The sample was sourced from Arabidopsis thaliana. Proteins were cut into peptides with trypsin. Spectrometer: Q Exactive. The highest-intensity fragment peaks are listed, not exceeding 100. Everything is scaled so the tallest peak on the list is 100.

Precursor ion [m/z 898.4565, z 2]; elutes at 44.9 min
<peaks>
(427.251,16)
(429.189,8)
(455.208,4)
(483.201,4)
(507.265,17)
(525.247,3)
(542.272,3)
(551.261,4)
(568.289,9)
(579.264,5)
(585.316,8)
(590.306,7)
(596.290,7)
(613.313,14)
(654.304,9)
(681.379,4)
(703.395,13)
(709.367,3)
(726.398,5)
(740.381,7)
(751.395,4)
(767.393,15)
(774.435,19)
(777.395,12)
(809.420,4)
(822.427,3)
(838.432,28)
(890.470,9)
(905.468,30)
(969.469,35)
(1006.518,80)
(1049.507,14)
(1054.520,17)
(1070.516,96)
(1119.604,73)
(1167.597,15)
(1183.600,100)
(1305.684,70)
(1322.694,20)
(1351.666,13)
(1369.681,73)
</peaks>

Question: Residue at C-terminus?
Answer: Arginine [R].

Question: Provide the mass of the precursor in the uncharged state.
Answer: The m/z less the proton mass (1.00728), all multiplied by 2, is 1794.898 Da.

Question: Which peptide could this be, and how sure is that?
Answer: LANQWLTMALM(ox)GGFAR
Match confidence: almost certain, 99%

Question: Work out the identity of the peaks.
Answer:
y5 507.27
y6 654.30
y7 767.39
y8 838.43
y9 969.47
y10 1070.52
y11 1183.60
y12 1369.68
b5 613.31
b6 726.40
y6-CH4SO 590.31
y7-CH4SO 703.40
y9-CH4SO 905.47
y10-CH4SO 1006.52
y11-CH4SO 1119.60
y12-CH4SO 1305.68
y12-H2O 1351.67
b5-NH3 596.29
b6-NH3 709.37
a5 585.32
internal NQW 429.19
internal NQWL 542.27

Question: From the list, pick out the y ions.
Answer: y5, y6, y7, y8, y9, y10, y11 and y12.

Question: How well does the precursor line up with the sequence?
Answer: The calculated m/z is 898.4527, so the error is +4.2 ppm.

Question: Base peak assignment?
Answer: m/z 1183.600 is y11: the last 11 residues (LTMALMGGFAR), charge 1+.